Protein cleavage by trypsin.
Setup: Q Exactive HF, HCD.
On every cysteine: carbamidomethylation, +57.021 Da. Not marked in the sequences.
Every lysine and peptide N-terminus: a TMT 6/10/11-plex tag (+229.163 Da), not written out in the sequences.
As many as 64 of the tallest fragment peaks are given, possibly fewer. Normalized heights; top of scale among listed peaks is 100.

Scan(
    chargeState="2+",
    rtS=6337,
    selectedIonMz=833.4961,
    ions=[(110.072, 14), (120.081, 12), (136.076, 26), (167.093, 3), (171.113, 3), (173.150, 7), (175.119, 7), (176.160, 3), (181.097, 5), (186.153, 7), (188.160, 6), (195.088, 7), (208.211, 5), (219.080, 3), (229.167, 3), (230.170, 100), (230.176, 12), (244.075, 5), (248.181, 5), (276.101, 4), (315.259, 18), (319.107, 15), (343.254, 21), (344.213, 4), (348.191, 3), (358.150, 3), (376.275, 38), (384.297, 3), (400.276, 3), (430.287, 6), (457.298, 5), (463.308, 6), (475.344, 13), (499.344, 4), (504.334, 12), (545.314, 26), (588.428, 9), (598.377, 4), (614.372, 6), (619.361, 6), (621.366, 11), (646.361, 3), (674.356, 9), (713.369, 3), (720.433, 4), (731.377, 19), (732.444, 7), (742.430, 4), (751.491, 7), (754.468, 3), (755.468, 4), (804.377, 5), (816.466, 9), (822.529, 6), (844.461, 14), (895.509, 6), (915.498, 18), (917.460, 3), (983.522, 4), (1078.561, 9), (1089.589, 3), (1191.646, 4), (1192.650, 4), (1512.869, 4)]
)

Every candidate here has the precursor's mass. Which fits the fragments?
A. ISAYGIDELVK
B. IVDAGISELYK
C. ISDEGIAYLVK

Select C (ISDEGIAYLVK). b and y ion matches: 7 for A, 2 for B and 14 for C.

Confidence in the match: 0.99
Fragment assignments: y1 +K (376.275); y2 +V (475.344); y3 +L (588.428); y4 +Y (751.491); y5 +A (822.529); b1 +I (343.254); b2 +S (430.287); b3 +D (545.314); b4 +E (674.356); b5 +G (731.377); b6 +I (844.461); b7 +A (915.498); b8 +Y (1078.561); b9 +L (1191.646); b5-H2O (713.369); a1 (315.259); a4 (646.361); a6 (816.466); internal-GI (171.113); internal-IAY (348.191); Y immonium (136.076); whole tag (230.170); b9 M+1 (1192.650)